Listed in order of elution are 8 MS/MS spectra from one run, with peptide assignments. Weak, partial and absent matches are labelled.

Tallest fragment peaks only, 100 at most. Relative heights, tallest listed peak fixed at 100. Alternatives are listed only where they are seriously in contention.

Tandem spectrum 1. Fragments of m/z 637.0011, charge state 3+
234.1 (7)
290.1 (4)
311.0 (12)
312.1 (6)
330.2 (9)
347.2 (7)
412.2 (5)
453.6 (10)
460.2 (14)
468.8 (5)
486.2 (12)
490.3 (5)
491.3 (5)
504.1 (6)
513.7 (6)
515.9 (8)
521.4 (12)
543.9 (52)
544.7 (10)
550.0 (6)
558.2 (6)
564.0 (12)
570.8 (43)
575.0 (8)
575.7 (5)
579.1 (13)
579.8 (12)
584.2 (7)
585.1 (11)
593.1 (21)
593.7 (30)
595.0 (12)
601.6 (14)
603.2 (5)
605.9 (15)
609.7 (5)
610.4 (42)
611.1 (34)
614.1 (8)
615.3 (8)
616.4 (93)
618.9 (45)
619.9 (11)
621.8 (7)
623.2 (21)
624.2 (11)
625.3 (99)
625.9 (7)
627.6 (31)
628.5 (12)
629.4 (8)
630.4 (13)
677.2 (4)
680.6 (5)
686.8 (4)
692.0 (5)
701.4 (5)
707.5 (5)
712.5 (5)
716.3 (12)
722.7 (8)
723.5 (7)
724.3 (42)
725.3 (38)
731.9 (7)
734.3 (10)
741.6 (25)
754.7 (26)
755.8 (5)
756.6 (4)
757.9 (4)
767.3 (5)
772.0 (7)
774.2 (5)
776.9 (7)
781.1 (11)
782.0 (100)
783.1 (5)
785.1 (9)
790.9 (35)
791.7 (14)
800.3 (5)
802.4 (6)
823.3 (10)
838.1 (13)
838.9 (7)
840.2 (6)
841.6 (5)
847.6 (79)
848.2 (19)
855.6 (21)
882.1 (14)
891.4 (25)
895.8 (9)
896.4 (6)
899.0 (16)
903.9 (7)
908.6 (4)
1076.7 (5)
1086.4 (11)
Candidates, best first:
- [Carbamidomethyl]-ASIVKNEGDDVTYLLSK, favoured
Fragment matches: 234.1 -> y2 | 311.0 -> b3-H2O | 347.2 -> y3 | 460.2 -> y4 | 486.2 -> b9^2+ | 543.9 -> b10^2+ | 593.1 -> b11^2+ | 623.2 -> y5 | 624.2 -> y5 13C | 716.3 -> b13-H2O^2+ | 724.3 -> y6 | 741.6 -> y13^2+ | 782.0 -> b14^2+ | 790.9 -> y14^2+ | 823.3 -> y7 | 847.6 -> y15^2+ | 882.1 -> b16^2+ or y16-H2O^2+ | 1086.4 -> b10

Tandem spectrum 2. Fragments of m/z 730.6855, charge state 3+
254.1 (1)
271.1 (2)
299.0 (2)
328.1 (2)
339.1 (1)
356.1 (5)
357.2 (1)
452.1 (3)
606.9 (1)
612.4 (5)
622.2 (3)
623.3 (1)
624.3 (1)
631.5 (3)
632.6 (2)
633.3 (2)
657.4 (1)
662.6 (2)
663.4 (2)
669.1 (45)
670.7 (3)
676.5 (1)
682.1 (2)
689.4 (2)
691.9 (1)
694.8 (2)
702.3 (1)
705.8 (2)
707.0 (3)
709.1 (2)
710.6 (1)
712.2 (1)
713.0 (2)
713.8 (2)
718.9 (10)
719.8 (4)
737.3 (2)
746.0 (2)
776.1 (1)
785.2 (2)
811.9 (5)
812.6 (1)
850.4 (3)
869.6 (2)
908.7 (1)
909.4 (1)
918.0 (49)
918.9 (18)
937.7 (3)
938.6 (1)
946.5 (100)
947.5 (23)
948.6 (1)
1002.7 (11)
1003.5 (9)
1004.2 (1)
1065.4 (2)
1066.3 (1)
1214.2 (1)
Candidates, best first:
- ANIGPDMNLHYNLN[Deamidated]GIYNR, probable
Modifications: deamidation on N14; Theoretical neutral mass: 2189.0324 Da; Bonds covered: 10 of 18; Order not fixed by the main ion series: P5-D6, M7-N8, L9-N12, G15-I16, Y17-R19
Fragment matches: 299.0 -> b3 | 356.1 -> b4 | 357.2 -> b4 13C | 452.1 -> y3 | 612.4 -> y15^3+ | 622.2 -> y5 | 623.3 -> y5 13C | 669.1 -> y17^3+ | 670.7 -> b12^2+ | 689.4 -> y11^2+ | 707.0 -> y18^3+ | 737.3 -> y6 | 811.9 -> y13^2+ | 850.4 -> y7 | 918.0 -> y15^2+ | 946.5 -> y16^2+ | 1002.7 -> y17^2+

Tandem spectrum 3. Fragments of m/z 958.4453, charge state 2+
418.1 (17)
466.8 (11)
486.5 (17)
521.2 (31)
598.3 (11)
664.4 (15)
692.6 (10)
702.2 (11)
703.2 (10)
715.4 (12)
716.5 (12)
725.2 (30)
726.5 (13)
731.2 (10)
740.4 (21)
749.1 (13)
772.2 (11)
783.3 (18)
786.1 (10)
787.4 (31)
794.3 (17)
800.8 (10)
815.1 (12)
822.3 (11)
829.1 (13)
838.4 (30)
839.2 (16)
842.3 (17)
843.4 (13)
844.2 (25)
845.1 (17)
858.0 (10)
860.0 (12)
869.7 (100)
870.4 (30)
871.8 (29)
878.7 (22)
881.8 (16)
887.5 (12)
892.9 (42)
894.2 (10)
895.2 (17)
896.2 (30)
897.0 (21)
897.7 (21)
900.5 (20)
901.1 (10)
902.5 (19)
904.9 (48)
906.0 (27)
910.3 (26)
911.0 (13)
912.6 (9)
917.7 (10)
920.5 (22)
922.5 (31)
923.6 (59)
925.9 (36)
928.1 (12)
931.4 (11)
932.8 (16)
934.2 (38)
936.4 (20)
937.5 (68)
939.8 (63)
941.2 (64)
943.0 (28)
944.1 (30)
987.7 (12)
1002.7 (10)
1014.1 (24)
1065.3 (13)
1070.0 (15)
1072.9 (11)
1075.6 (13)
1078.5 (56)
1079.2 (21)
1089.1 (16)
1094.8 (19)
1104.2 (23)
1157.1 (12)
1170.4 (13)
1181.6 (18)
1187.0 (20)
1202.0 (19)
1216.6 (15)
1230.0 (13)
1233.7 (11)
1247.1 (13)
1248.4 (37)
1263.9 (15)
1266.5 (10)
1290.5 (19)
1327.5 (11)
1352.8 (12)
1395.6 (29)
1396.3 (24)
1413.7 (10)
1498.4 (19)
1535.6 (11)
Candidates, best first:
- [Carbamidomethyl]-YSNVFGIGDC[Carbamidomethyl]INTPSSK, uncertain
Fragment matches: 418.1 -> y4 | 521.2 -> b4 | 725.2 -> b6 | 838.4 -> b7 | 839.2 -> b7 13C | 1078.5 -> y10 | 1170.4 -> b10 | 1248.4 -> y12 | 1266.5 -> b11-NH3 | 1395.6 -> y13

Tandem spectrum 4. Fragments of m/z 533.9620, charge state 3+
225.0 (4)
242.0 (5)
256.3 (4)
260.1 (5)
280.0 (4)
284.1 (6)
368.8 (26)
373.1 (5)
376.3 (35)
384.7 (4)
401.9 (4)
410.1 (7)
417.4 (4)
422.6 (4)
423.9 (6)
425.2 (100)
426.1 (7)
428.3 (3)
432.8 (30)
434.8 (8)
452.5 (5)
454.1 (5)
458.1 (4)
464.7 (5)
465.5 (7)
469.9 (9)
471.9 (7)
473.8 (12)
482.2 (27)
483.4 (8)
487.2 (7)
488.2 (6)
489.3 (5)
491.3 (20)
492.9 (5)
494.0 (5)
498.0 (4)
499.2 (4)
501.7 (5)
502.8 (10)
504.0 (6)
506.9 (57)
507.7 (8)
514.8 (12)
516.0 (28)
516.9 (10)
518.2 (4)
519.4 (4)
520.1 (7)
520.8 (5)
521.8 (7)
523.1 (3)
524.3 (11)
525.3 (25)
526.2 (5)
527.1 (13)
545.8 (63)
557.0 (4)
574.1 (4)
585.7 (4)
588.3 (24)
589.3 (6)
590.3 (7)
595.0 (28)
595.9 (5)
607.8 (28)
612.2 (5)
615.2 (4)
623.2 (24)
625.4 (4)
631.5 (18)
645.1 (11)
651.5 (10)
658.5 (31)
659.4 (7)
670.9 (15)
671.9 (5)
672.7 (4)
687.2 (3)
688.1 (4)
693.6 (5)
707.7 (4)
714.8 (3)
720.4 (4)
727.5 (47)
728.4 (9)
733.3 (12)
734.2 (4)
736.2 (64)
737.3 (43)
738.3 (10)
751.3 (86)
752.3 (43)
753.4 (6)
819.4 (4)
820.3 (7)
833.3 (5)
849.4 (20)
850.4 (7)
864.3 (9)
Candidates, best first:
- [Carbamidomethyl]-HIEADIIYTNLIK, favoured
Fragment matches: 260.1 -> y2 | 368.8 -> b6^2+ | 373.1 -> y3 | 376.3 -> y6^2+ | 425.2 -> b7^2+ | 432.8 -> y7^2+ | 487.2 -> y4 | 506.9 -> b8^2+ | 588.3 -> y5 | 589.3 -> y5 13C | 623.2 -> b5 | 670.9 -> b11^2+ | 727.5 -> b12^2+ | 736.2 -> b6 | 751.3 -> y6 | 752.3 -> y6 13C | 849.4 -> b7 | 850.4 -> b7 13C | 864.3 -> y7

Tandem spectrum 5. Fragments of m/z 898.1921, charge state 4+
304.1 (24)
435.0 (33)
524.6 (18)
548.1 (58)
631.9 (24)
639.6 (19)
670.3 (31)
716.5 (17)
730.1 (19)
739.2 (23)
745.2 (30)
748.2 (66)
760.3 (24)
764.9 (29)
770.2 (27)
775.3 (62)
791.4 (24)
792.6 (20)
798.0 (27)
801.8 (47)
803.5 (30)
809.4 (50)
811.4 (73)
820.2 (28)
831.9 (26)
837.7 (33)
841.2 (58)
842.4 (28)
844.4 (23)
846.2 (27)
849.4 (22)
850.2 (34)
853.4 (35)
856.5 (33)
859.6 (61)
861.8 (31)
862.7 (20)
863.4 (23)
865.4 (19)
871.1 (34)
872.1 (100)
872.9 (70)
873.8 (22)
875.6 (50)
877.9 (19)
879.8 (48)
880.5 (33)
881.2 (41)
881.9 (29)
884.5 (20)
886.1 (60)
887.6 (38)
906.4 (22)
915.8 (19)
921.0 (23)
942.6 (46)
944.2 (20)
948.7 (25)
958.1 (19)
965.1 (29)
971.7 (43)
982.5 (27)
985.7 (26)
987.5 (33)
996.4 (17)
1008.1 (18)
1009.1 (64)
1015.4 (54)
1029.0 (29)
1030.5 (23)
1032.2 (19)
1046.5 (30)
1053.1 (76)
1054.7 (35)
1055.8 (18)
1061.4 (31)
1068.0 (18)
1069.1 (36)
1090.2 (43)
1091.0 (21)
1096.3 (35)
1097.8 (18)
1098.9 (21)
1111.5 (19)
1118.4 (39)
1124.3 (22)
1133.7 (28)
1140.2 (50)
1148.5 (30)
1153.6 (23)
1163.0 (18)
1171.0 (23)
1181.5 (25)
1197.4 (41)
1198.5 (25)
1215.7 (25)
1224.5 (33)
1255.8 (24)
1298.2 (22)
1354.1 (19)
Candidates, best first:
- [Carbamidomethyl]-KLADQC[Carbamidomethyl]TGLQGFLIFHSFGGGTGSGFTSLLMER, outside chance
Fragment matches: 304.1 -> y2 | 435.0 -> y3 | 548.1 -> y4 | 745.2 -> b13^2+ | 748.2 -> y6 | 801.8 -> b14^2+ | 846.2 -> a7 or b24^3+ | 849.4 -> y7 or y24^3+ | 875.6 -> b15^2+ | 921.0 -> y18^2+ | 987.5 -> b17^2+ | 996.4 -> y8 | 1061.4 -> b18^2+ | 1096.3 -> b31^3+ | 1118.4 -> b20^2+ | 1197.4 -> y11 | 1198.5 -> y11 13C

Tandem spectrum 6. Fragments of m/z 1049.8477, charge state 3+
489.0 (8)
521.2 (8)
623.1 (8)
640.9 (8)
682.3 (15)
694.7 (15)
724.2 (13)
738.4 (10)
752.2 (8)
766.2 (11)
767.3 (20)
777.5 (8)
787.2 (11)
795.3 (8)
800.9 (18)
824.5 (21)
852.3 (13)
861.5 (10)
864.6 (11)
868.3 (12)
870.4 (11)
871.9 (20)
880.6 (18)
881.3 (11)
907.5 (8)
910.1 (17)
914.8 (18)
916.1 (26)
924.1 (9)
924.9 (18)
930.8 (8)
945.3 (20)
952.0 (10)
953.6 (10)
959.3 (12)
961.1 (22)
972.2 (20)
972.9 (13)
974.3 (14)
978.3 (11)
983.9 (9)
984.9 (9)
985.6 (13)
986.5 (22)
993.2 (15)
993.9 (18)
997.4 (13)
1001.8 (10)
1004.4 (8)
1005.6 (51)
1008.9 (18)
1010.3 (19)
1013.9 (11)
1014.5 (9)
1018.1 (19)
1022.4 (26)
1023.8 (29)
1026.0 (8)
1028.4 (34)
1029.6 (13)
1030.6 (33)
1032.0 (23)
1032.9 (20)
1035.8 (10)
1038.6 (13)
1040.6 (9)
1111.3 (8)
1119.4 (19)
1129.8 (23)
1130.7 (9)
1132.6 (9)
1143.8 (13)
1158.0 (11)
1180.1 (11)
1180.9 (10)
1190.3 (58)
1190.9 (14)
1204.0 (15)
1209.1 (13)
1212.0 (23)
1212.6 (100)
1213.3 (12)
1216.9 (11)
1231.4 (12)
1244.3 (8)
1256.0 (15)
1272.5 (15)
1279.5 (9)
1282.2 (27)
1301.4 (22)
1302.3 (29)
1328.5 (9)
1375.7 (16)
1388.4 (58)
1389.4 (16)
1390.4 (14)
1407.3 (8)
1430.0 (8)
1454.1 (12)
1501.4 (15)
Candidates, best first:
- IANHLLNISGTVLDAGGISPFFWMC[Carbamidomethyl]EER, probable
Modifications: carbamidomethylation on C25; Theoretical neutral mass: 3146.5318 Da; Bonds covered: 6 of 27; Order not fixed by the main ion series: I1-S9, G10-A15, G16-I18, F21-W23, M24-R28
Fragment matches: 489.0 -> b9^2+ | 521.2 -> a5 | 724.2 -> y5 | 767.3 -> b15^2+ | 880.6 -> b18^2+ | 924.1 -> b19^2+ | 972.9 -> b20^2+ | 1005.6 -> a10 | 1212.6 -> b23^2+ | 1301.4 -> y9 | 1388.4 -> y10 | 1389.4 -> y10 13C

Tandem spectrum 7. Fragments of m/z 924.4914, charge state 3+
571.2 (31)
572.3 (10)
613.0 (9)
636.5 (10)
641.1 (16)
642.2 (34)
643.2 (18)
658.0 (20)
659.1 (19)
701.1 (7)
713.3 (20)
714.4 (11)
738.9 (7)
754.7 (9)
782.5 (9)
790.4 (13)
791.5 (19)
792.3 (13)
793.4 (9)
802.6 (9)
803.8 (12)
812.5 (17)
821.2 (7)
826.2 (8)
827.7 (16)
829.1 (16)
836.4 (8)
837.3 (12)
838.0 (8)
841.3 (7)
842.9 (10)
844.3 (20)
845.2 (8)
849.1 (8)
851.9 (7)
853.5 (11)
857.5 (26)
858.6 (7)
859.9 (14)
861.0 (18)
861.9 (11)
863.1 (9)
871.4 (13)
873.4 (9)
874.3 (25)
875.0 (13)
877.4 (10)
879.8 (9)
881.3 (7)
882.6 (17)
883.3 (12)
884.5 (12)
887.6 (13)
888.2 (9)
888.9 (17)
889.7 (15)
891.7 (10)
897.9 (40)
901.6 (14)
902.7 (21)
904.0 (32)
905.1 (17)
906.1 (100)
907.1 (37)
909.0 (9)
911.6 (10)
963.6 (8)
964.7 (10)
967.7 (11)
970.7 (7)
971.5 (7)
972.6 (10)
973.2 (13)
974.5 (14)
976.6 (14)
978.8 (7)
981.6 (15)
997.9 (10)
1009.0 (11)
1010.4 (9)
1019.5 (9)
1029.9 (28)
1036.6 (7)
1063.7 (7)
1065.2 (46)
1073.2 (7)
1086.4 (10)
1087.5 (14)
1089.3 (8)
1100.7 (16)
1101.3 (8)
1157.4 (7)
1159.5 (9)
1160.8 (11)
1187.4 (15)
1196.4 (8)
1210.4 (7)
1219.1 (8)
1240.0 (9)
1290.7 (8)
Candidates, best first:
- LLDQDFGLALTPDDMLTVVAAPLVSR as its M+1 isotope, probable
Modifications: none; Theoretical neutral mass: 2769.4623 Da; Bonds covered: 6 of 25; From protein: SHSP domain-containing protein (PIBRA_LOCUS9088, A0A9P0TI28); Order not fixed by the main ion series: L1-L10, T11-L16, T17-V18, P22-R26
Fragment matches: 571.2 -> y5 | 572.3 -> y5 13C | 642.2 -> y6 | 643.2 -> y6 13C | 713.3 -> y7 | 714.4 -> y7 13C | 812.5 -> y8 | 842.9 -> y16^2+ | 879.8 -> b16^2+ | 1065.2 -> b20^2+ | 1100.7 -> b21^2+

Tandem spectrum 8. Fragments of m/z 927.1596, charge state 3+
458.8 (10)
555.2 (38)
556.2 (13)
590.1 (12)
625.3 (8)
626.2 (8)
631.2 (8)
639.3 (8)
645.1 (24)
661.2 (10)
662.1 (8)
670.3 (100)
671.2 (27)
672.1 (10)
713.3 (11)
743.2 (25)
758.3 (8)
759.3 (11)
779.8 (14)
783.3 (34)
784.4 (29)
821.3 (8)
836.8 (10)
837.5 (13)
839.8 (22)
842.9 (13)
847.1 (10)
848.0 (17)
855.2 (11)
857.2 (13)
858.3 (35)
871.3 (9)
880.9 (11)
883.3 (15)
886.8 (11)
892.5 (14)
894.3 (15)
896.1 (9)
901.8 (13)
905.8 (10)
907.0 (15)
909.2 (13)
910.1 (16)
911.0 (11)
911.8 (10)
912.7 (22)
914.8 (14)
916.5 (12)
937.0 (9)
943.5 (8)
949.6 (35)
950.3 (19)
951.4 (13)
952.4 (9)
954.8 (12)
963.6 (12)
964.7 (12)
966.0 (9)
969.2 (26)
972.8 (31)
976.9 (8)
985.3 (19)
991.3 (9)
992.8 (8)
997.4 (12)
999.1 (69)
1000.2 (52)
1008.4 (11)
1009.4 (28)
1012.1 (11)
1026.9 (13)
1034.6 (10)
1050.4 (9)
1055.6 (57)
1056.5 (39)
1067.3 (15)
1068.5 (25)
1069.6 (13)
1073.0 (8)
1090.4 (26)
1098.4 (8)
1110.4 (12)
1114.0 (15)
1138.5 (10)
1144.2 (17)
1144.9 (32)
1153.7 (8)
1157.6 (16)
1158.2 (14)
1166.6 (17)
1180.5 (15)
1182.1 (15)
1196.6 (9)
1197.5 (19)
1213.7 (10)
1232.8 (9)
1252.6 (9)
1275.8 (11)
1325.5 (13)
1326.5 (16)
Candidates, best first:
- AVSN[Deamidated]GDVVLLENIGETVDAVLDPLLGR, favoured
Fragment matches: 555.2 -> y5 | 556.2 -> y5 13C | 670.3 -> y6 | 671.2 -> y6 13C | 743.2 -> b8 | 783.3 -> y7 | 905.8 -> y17^2+ | 949.6 -> b19^2+ | 999.1 -> b20^2+ | 1055.6 -> b21^2+ | 1068.5 -> y10 or y20^2+ | 1098.4 -> b11 | 1325.5 -> b13

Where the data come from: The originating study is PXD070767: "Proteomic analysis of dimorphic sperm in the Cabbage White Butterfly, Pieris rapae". Sample organism: Pieris rapae rapae. Experimental condition: health: wild-caught adult male. Digest: trypsin. Peptides were fragmented with CID and the spectra were recorded on Orbitrap Fusion Lumos. Expect fragment mass errors of up to 0.5 m/z.